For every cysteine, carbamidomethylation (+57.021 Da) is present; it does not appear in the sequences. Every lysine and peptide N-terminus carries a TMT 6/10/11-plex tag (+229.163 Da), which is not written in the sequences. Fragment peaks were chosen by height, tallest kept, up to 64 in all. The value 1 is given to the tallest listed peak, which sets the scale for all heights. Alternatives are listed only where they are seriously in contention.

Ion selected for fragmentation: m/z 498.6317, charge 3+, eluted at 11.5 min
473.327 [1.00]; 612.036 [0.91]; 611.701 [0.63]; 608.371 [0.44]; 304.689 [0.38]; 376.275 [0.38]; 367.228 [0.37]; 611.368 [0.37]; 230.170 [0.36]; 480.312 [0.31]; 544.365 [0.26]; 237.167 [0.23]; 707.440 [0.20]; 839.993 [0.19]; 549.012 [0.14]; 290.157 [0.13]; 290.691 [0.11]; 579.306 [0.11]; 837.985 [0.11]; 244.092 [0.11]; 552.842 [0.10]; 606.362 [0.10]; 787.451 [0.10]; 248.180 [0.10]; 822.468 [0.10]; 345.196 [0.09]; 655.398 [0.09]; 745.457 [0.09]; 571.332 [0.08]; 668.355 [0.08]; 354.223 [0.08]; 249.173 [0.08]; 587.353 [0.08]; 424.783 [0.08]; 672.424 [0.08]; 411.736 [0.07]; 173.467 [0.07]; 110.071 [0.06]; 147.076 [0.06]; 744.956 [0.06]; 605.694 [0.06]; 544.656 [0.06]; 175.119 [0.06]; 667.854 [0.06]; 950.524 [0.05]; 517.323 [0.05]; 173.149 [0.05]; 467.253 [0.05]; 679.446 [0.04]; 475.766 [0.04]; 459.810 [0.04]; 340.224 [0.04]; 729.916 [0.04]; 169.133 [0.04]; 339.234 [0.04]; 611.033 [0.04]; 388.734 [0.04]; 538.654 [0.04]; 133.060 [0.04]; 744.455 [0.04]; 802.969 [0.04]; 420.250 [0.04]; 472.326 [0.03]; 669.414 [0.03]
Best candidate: HIQVN(deam)QAPK
Confidence: near certain, 99%
Not ruled out: -
Modifications: deamidation on N5
Elemental formula: C61[13C]8H114N16[15N]2O18
Monoisotopic mass: 1492.8768 Da
Precursor error: -2.3 ppm
Explained intensity: 51%
Protein: Large ribosomal subunit protein uL22 (CTHT_0067970, G0SGY1)
Location: 116-124
Protein's organism: Chaetomium thermophilum
Order not shown by the fragments: none
Marked peaks:
- imm H, 110.071
- tag ion, 230.170
- y2(2+), 237.167
- N(deam)Q internal, 244.092
- b3(2+), 304.689
- a1, 339.234
- b4(2+), 354.223
- b1, 367.228
- y1, 376.275
- b5(2+), 411.736
- b6-17(2+), 467.253
- y2, 473.327
- b6(2+), 475.766
- b2, 480.312
- y3, 544.365
- b3, 608.371
- y4-17, 655.398
- y4, 672.424
- a4, 679.446
- b4, 707.440
- y5, 787.451
- b5, 822.468
- b6, 950.524

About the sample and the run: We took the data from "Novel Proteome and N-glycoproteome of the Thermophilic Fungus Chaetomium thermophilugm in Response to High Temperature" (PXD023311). Biological source: Thermochaetoides thermophila. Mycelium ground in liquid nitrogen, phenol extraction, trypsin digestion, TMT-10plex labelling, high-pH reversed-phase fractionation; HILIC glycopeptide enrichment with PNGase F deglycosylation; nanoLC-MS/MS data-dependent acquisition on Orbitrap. The sample: strain: CGMCC 3.17990; material: mycelium; medium: CCM medium; time: 3 days growth; temperature: 30, 50 and 55 °C mixed in one TMT set; fraction: 2. Protein cleavage by trypsin. The spectra come from Q Exactive Plus, and fragmentation was by HCD.